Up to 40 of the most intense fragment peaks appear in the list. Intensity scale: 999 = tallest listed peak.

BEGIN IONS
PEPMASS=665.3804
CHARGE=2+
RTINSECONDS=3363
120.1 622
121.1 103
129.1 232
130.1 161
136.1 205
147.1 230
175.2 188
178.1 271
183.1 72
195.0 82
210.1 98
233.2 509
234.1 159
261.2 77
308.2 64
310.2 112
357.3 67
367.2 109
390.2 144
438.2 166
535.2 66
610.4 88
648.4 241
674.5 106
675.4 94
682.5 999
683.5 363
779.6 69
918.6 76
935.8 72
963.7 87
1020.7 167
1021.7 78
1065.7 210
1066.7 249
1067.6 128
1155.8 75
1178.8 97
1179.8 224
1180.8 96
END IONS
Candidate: RSIPLDPIAGYK
Match probability: 99%
Modifications: none | Molecular formula: C61H100N16O17 | Theoretical neutral mass: 1328.7452 Da | Error: +0.8 ppm | Matched intensity: 45% | Bonds covered: 7 of 11 | Order taken from the database: R1-I3, P4-D6
Assignments: 129.1 (a1 or y1-H2O); 136.1 (immonium Y); 147.1 (y1); 310.2 (y2); 357.3 (b3); 367.2 (y3); 390.2 (b7 2+); 438.2 (y4); 648.4 (y6); 682.5 (b6); 683.5 (b6 13C); 779.6 (b7); 963.7 (b9); 1020.7 (b10); 1021.7 (b10 13C)

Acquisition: Protein digestion was performed with trypsin. Precursors were fragmented using HCD. The fragment scans are low resolution (about ±0.5 m/z).